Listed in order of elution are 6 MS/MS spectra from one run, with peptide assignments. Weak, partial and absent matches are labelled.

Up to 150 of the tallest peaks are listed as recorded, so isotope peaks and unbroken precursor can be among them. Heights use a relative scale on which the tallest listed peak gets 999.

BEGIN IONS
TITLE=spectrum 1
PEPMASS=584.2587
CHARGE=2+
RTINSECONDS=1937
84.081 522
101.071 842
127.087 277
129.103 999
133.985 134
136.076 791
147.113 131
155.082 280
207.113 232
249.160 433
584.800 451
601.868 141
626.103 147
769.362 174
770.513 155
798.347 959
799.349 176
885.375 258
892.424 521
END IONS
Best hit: GPQSPSGYSC[Carbamidomethyl]K
Confidence: high, 90%
Theoretical neutral mass: 1166.5026 Da
Share of listed intensity explained: 69%
Bonds covered: 4 of 10
Explained peaks: {"84.081": "K-NH3 immonium", "101.071": "Q immonium", "127.087": "a2+", "129.103": "y1-H2O+", "136.076": "Y immonium", "147.113": "y1+", "155.082": "b2+", "798.347": "y7+", "799.349": "y7+ 13C", "885.375": "y8+"}

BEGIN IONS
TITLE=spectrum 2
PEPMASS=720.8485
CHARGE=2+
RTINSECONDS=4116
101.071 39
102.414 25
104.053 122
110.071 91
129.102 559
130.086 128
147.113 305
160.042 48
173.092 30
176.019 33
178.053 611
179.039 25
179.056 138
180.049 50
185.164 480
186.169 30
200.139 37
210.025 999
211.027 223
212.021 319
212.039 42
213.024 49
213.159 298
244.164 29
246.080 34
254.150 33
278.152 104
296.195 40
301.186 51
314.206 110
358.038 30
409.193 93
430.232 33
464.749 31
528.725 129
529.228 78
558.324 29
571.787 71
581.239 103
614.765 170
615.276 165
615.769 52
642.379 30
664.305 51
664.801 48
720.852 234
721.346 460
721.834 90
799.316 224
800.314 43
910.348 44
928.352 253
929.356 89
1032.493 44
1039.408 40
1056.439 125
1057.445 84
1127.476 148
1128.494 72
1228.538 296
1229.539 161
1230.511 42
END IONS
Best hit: IVTAKESMGDMMK
Confidence: very high, 99%
Theoretical neutral mass: 1439.6822 Da
Share of listed intensity explained: 53%
Bonds covered: 10 of 12
Explained peaks: {"104.053": "M immonium", "129.102": "y1-H2O+", "130.086": "y1-NH3+", "147.113": "y1+", "173.092": "int(TA)", "185.164": "a2+", "186.169": "a2+ 13C", "200.139": "int(AK)", "213.159": "b2+", "278.152": "y2+", "296.195": "b3-H2O+", "301.186": "int(TAK)", "314.206": "b3+", "409.193": "y3+", "528.725": "y9++", "529.228": "y9++ 13C", "581.239": "y5+", "614.765": "y11++", "642.379": "b6+", "664.305": "y12++", "664.801": "y12++ 13C", "799.316": "y7+", "800.314": "y7+ 13C", "910.348": "y8-H2O+", "928.352": "y8+", "929.356": "y8+ 13C", "1032.493": "b10+", "1039.408": "y9-NH3+", "1056.439": "y9+", "1057.445": "y9+ 13C", "1127.476": "y10+", "1228.538": "y11+", "1229.539": "y11+ 13C"}

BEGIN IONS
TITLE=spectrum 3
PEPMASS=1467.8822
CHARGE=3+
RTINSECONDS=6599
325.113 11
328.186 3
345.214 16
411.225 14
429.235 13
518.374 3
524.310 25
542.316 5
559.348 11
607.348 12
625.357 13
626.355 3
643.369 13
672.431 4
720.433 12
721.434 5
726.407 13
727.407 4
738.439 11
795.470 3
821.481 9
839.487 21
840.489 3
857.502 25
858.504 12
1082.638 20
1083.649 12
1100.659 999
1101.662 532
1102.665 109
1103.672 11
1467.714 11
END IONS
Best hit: no confident match

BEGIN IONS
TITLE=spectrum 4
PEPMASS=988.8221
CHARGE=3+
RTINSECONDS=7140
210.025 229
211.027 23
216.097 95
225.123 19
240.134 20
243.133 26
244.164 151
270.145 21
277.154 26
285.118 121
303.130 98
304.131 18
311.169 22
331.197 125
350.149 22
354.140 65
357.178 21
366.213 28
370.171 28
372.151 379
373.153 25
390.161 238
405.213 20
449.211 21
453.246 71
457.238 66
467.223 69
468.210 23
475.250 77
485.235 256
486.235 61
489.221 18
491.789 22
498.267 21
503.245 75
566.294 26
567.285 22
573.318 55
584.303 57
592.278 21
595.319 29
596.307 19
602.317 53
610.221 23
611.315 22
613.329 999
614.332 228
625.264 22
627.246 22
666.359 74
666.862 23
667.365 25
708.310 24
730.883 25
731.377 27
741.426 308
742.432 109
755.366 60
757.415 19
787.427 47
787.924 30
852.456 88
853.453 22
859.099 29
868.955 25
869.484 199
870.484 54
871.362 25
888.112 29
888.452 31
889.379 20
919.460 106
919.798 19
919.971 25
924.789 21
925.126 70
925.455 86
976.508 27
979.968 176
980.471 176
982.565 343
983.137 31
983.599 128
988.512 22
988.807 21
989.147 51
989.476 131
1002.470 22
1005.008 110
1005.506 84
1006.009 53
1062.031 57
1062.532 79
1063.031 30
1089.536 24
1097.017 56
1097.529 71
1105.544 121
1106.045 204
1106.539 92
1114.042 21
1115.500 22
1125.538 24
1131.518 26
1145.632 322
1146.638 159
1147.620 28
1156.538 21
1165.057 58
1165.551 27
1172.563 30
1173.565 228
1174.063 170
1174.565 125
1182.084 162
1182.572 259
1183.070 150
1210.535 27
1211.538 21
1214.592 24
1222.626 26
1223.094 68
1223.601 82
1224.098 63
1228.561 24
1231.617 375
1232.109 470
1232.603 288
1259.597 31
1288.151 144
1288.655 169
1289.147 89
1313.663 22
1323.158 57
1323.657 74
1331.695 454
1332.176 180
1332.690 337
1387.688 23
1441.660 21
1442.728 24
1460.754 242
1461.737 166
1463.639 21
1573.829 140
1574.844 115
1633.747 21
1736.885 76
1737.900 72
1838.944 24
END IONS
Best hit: unassigned

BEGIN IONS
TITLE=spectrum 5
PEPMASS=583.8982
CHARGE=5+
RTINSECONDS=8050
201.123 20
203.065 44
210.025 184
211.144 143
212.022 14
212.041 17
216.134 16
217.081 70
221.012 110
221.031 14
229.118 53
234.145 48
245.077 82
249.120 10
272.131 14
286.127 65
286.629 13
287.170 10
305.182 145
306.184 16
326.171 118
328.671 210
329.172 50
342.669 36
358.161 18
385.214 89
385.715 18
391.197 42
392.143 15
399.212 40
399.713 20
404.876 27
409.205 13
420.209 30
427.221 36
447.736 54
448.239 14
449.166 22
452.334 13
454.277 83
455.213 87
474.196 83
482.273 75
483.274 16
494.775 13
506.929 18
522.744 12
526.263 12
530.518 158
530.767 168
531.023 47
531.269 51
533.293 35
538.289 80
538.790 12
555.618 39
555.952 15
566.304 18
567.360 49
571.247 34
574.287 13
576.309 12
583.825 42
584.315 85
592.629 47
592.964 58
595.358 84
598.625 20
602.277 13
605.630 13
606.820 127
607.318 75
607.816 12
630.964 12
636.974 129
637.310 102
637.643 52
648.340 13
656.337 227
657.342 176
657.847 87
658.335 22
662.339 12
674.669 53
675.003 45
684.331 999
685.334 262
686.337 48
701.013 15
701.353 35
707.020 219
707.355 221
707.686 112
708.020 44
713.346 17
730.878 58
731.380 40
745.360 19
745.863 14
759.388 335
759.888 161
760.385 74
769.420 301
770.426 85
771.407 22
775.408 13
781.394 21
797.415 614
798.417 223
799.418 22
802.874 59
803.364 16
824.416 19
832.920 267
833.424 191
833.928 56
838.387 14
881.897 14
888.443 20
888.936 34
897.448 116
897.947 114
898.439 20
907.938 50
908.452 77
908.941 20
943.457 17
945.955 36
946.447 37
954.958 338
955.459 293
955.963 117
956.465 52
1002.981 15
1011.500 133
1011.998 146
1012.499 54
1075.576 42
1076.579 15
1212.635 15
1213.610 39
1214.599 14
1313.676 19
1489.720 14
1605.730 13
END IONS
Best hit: SDDRPIIPLDEFGFTHSGRLELDASK
Confidence: very high, 99%
Theoretical neutral mass: 2914.4461 Da
Share of listed intensity explained: 77%
Bonds covered: 20 of 25
Explained peaks: {"201.123": "int(LD-CO)", "203.065": "b2+", "211.144": "int(PI)", "216.134": "y2-H2O+", "217.081": "int(DE-CO)", "229.118": "int(LD)", "234.145": "y2+", "245.077": "int(DE)", "286.127": "b5++", "286.629": "b5++ 13C", "287.170": "y3-H2O+", "305.182": "y3+", "306.184": "y3+ 13C", "326.171": "int(PLD)", "342.669": "b6++", "358.161": "int(LDE)", "392.143": "int(DEF)", "399.212": "b7++", "399.713": "b7++ 13C", "420.209": "y4+", "447.736": "b8++", "448.239": "b8++ 13C", "449.166": "int(DEFG)", "455.213": "int(PLDE)", "474.196": "b4+", "482.273": "int(DRPI)", "483.274": "int(DRPI) 13C", "494.775": "y9++", "533.293": "y5+", "538.289": "y10++", "538.790": "y10++ 13C", "555.618": "y15+++", "555.952": "y15+++ 13C", "571.247": "b5+", "606.820": "y11++", "607.318": "y11++ 13C", "607.816": "y11++ 13C2", "636.974": "y17+++", "637.310": "y17+++ 13C", "637.643": "y17+++ 13C2", "648.340": "y12-H2O++", "656.337": "a6+", "657.342": "a6+ 13C", "662.339": "y6+", "674.669": "y18+++", "675.003": "y18+++ 13C", "684.331": "b6+", "685.334": "b6+ 13C", "686.337": "b6+ 13C2", "707.020": "y19+++", "707.355": "y19+++ 13C", "707.686": "y19+++ 13C2", "708.020": "y19+++ 13C3", "730.878": "y13++", "731.380": "y13++ 13C", "759.388": "y14++", "759.888": "y14++ 13C", "760.385": "y14++ 13C2", "769.420": "a7+", "770.426": "a7+ 13C", "797.415": "b7+", "798.417": "b7+ 13C", "799.418": "b7+ 13C2", "824.416": "y15-NH3++", "832.920": "y15++", "833.424": "y15++ 13C", "833.928": "y15++ 13C2", "888.443": "y16-H2O++", "888.936": "y16-NH3++", "897.448": "y16++", "897.947": "y16++ 13C", "945.955": "y17-H2O++", "954.958": "y17++", "955.459": "y17++ 13C", "955.963": "y17++ 13C2", "956.465": "y17++ 13C3", "1002.981": "y18-NH3++", "1011.500": "y18++", "1011.998": "y18++ 13C", "1012.499": "y18++ 13C2", "1075.576": "y10+", "1076.579": "y10+ 13C", "1212.635": "y11+", "1313.676": "y12+"}

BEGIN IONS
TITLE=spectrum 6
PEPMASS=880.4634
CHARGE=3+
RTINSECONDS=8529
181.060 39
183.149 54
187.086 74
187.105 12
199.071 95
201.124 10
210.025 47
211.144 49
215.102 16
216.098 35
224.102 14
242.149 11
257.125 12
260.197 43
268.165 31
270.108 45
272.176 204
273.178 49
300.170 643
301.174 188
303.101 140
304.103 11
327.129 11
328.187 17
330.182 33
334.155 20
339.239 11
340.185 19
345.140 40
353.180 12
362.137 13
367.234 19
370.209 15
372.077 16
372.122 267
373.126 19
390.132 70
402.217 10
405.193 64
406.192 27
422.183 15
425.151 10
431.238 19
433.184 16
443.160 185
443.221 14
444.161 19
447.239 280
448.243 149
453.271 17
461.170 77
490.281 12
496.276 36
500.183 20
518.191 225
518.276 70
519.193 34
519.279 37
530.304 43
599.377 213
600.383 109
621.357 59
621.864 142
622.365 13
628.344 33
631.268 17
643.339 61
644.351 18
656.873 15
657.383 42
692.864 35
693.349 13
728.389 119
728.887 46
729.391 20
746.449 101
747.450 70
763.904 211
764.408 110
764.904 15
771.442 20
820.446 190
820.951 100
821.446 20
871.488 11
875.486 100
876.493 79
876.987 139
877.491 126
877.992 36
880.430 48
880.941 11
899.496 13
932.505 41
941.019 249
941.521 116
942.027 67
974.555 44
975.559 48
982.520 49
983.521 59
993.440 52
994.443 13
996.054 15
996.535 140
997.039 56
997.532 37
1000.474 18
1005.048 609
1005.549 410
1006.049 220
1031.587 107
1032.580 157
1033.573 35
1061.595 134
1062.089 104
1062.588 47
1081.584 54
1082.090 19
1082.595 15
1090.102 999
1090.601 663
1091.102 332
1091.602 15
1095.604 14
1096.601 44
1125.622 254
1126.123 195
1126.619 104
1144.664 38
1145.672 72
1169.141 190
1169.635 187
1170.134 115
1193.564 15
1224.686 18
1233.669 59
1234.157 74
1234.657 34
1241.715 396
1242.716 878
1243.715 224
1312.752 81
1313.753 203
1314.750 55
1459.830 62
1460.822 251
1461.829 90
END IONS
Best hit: [Acetyl]-MESAGIQQLLAAEREAQQIVNAAR
Confidence: high, 90%
Theoretical neutral mass: 2638.3497 Da
Share of listed intensity explained: 59%
Bonds covered: 17 of 23
Explained peaks: {"216.098": "int(SAG)", "242.149": "int(IQ)", "257.125": "int(QQ)", "300.170": "y3-NH3+", "301.174": "y3-NH3+ 13C", "303.101": "b2+", "304.103": "b2+ 13C", "345.140": "int(ESAG)", "362.137": "a3+", "370.209": "int(IQQ)", "372.122": "b3-H2O+", "373.126": "b3-H2O+ 13C", "390.132": "b3+", "431.238": "y4+", "443.160": "b4-H2O+", "444.161": "b4-H2O+ 13C", "461.170": "b4+", "500.183": "b5-H2O+", "518.191": "b5+", "519.193": "b5+ 13C", "530.304": "y5+", "628.344": "y11++", "631.268": "b6+", "692.864": "y12++", "728.389": "y13++", "728.887": "y13++ 13C", "729.391": "y13++ 13C2", "763.904": "y14++", "764.408": "y14++ 13C", "764.904": "y14++ 13C2", "771.442": "y7+", "820.446": "y15++", "820.951": "y15++ 13C", "821.446": "y15++ 13C2", "876.987": "y16++", "877.491": "y16++ 13C", "877.992": "y16++ 13C2", "899.496": "y8+", "932.505": "y17-NH3++", "941.019": "y17++", "941.521": "y17++ 13C", "942.027": "y17++ 13C2", "996.054": "y18-H2O++", "996.535": "y18-NH3++", "997.039": "y18-NH3++ 13C", "1000.474": "b9+", "1005.048": "y18++", "1005.549": "y18++ 13C", "1006.049": "y18++ 13C2", "1061.595": "y19++", "1062.089": "y19++ 13C", "1062.588": "y19++ 13C2", "1081.584": "y10-H2O+", "1082.595": "y10-H2O+ 13C", "1090.102": "y20++", "1090.601": "y20++ 13C", "1091.102": "y20++ 13C2", "1091.602": "y20++ 13C3", "1125.622": "y21++", "1126.123": "y21++ 13C", "1126.619": "y21++ 13C2", "1169.141": "y22++", "1169.635": "y22++ 13C", "1170.134": "y22++ 13C2", "1233.669": "y23++"}

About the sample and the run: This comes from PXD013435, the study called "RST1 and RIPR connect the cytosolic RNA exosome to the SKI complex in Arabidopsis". The sample derives from Arabidopsis thaliana. Recorded for this sample: strain: Col-0; material: flower buds. Digestion protease: trypsin. Data acquired on Q Exactive.